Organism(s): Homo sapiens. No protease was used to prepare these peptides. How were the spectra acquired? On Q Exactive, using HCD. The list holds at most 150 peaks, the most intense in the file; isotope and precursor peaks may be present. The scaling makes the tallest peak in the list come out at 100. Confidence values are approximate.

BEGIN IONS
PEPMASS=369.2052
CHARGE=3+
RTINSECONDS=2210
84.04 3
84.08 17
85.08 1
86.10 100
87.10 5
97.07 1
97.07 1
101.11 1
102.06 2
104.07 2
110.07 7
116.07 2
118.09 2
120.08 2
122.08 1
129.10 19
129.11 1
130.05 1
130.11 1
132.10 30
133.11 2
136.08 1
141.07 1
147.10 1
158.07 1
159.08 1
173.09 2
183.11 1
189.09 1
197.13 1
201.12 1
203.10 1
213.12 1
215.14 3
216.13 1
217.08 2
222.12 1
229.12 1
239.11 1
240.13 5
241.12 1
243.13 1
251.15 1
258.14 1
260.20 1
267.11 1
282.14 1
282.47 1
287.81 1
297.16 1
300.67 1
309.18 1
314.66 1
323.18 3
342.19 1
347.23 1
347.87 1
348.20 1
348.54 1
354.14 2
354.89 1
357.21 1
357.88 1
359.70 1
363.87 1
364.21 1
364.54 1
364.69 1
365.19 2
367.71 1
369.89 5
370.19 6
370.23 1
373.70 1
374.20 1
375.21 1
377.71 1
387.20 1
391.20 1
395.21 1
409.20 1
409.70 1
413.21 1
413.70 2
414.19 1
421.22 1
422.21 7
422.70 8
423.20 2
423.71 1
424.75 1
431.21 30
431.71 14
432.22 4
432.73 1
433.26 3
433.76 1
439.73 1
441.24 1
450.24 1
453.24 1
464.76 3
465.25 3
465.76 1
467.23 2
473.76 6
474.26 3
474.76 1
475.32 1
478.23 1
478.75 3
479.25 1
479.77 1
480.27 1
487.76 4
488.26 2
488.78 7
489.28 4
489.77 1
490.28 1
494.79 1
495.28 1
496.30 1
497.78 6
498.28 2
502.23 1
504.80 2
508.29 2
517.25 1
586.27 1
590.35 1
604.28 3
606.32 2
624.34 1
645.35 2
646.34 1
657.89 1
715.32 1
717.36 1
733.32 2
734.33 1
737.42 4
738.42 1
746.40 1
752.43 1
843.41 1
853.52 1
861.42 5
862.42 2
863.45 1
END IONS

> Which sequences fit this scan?
KEHLHTDIL
Confidence: firm

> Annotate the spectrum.
132.10 y1
258.14 b2
395.21 b3
508.29 b4
645.35 b5
323.18 b5^2
746.40 b6
373.70 b6^2
861.42 b7
431.21 b7^2
487.76 b8^2
240.13 b2-H2O
241.12 b2-NH3
314.66 b5-NH3^2
364.69 b6-H2O^2
843.41 b7-H2O
422.21 b7-H2O^2
422.70 b7-NH3^2
478.75 b8-H2O^2
101.11 a1
189.09 internal-TD-CO
201.12 internal-DI-CO
217.08 internal-TD
229.12 internal-DI
239.11 internal-HT
251.15 internal-HL
267.11 internal-EH
354.14 internal-HTD
467.23 internal-LHTD
84.04 imm. E-H2O
84.08 imm. K-NH3
86.10 imm. L/I
102.06 imm. E
110.07 imm. H
85.08 imm. K-NH3 isotope
87.10 imm. L/I isotope
133.11 y1 isotope
374.20 b6^2 isotope
423.20 b7-NH3^2 isotope
423.71 b7-NH3^2 2nd isotope
431.71 b7^2 isotope
479.25 b8-H2O^2 isotope
488.26 b8^2 isotope
862.42 b7 isotope
Looks chimeric with: IEKFDKSKL/3 at m/z 369.89, with b2 243.13, y2 260.20, y3 347.23, y4 475.32, y5 590.35, y6 737.42